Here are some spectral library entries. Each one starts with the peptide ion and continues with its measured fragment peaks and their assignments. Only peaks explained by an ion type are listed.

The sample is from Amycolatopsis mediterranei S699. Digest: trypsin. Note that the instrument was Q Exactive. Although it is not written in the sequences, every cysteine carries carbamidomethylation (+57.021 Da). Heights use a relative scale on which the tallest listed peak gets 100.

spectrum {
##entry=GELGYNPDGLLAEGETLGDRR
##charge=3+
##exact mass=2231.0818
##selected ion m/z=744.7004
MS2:
159.076;7% "a2"
171.112;12% "int(LG)"
175.119;7% "y1"
187.070;30% "b2"
187.144;24% "int(TL-28)"
215.139;33% "int(TL)"
252.135;4% "y4^2"
278.111;5% "int(YN)"
300.155;6% "b3"
331.219;20% "y2"
357.175;6% "b4"
693.870;58% "y13^2"
751.378;13% "y14^2"
791.395;5% "y15-17^2"
799.908;100% "y15^2"
848.414;7% "y16-17^2"
856.929;43% "y16^2"
903.460;4% "y8"
938.454;20% "y17^2"
966.974;56% "y18^2"
1023.509;13% "y19^2"
}
Est. probability: 0.99

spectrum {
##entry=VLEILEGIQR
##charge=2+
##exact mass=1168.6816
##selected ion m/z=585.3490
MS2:
84.045;3% "imm. E-18"
86.097;88% "imm. L/I"
102.056;4% "imm. E"
175.119;13% "y1"
185.165;100% "a2"
199.181;3% "int(IL-28)"
213.159;80% "b2"
215.140;17% "int(LE-28)"
227.175;3% "int(IL)"
242.151;4% "int(IQ)"
243.133;23% "int(LE)"
286.151;3% "y2-17"
303.180;4% "y2"
314.209;2% "a3"
338.209;3% "int(LEI-18)"
342.202;37% "b3"
356.220;9% "int(LEI)"
416.258;4% "y3"
455.284;3% "b4"
473.284;36% "y4"
602.325;29% "y5"
715.409;28% "y6"
828.488;11% "y7"
957.539;11% "y8"
}
Est. probability: 0.99

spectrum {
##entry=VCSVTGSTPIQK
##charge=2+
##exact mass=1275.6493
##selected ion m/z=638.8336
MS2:
129.102;94% "y1-18"
130.086;35% "y1-17"
147.113;100% "y1"
258.144;26% "y2-17"
260.108;61% "b2"
329.126;36% "b3-18"
347.137;28% "b3"
485.306;74% "y4"
730.407;31% "y7"
831.454;78% "y8"
930.517;32% "y9"
1017.555;69% "y10"
}
Est. probability: 0.99

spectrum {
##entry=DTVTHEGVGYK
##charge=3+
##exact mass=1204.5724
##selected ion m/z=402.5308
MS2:
84.045;18% "imm. E-18"
84.081;58% "imm. K-17"
88.040;31% "a1"
102.055;10% "imm. E"
110.071;65% "imm. H"
129.102;49% "y1-18"
130.086;33% "y1-17"
136.076;39% "imm. Y"
147.113;52% "y1"
189.087;84% "a2"
199.071;14% "b2-18"
217.081;22% "b2"
310.177;12% "y2"
338.182;8% "int(VTH)"
367.198;34% "y3"
395.198;100% "y7^2"
436.716;12% "y8-18^2"
445.721;88% "y8^2"
466.266;8% "y4"
495.253;15% "y9^2"
523.287;29% "y5"
634.321;14% "y6-18"
652.328;57% "y6"
789.388;29% "y7"
890.433;15% "y8"
}
Est. probability: 0.99

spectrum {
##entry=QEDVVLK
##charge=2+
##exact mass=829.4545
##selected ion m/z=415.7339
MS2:
72.081;100% "imm. V"
84.045;35% "imm. E-18"
84.081;31% "imm. K-17"
86.097;80% "imm. L/I"
101.071;9% "a1"
102.055;5% "imm. E"
129.102;47% "y1-18"
130.086;26% "y1-17"
147.113;50% "y1"
187.108;17% "int(DV-28)"
215.103;7% "int(DV)"
241.082;11% "b2-17"
242.186;6% "y2-18"
260.196;30% "y2"
314.171;7% "int(DVV)"
355.124;8% "b3-18"
356.108;10% "b3-17"
359.264;26% "y3"
406.729;22% "p-18^2"
454.194;14% "b4-18"
455.181;11% "b4-17"
458.328;5% "y4"
553.261;18% "b5-18"
573.360;14% "y5"
666.337;6% "b6-18"
}
Est. probability: 0.99